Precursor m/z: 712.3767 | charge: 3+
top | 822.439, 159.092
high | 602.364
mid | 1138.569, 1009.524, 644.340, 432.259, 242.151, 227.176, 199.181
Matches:
  ILDAATTALQEWGYGLASVR	0.60
Observed mass: 2134.108 Da
Fragment matches: 822.439 y8 | 159.092 imm(W) | 602.364 y6 | 432.259 y4 | 227.176 b2 | 199.181 a2 | 242.151 int LQ

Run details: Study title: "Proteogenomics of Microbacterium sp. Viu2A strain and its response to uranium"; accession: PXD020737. Organism(s): Microbacterium sp. Experimental condition: strain: Viu2A. Proteins were subjected to digestion with trypsin. Instrument for these spectra: Q Exactive HF.